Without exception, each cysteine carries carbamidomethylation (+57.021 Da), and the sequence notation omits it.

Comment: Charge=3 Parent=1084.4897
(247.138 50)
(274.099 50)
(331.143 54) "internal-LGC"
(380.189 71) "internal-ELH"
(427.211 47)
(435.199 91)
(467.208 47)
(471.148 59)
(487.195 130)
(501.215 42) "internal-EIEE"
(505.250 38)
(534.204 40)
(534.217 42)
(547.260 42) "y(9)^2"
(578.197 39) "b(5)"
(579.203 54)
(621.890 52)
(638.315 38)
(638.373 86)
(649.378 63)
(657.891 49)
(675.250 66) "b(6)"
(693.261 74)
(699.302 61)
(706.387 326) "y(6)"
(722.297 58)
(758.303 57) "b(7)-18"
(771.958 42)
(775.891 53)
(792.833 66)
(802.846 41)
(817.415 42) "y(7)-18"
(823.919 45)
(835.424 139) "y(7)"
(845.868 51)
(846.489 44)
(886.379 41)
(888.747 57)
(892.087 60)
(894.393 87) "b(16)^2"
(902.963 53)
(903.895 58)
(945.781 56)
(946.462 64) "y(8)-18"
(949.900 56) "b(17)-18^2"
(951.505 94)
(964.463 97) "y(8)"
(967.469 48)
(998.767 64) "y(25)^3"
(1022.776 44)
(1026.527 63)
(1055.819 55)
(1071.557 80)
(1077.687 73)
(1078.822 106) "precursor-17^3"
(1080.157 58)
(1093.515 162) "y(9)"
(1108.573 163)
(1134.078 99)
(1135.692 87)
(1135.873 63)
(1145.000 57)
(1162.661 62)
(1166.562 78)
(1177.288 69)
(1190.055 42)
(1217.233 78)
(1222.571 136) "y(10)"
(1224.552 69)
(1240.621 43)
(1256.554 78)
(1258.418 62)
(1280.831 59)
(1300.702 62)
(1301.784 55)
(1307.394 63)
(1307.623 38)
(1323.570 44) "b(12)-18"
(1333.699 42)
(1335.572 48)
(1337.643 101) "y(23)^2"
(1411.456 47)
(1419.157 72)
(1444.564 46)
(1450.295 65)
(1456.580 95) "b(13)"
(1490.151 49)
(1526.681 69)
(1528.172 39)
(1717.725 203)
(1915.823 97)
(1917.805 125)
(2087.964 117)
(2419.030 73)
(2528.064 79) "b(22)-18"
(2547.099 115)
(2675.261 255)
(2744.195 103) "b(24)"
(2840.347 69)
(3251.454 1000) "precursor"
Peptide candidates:
  SLGCCPTEGELHDFIAEIEEEEPTGYIR, 90%
Formula: C139H211N35O51S2
Mass error: +1.2 ppm
Intensity explained: 37%
Backbone bonds with an ion: 11 of 27
Protein match: Dynein regulatory complex protein 8 (Efcab2, Q9CQ46)
Residues the ladder does not order: S1-G3, T7-D13, F14-A16, E17-I18, P23-T24, G25-R28

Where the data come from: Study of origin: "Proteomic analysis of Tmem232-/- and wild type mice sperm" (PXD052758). The biological source of the sample is Mus musculus. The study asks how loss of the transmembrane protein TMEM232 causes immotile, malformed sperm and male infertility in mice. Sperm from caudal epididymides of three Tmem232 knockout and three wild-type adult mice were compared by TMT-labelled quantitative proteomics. The enzyme used for digestion was trypsin. These spectra were measured on timsTOF Pro. Processing: isotope clusters collapsed and converted to charge 1; other peaks left as measured.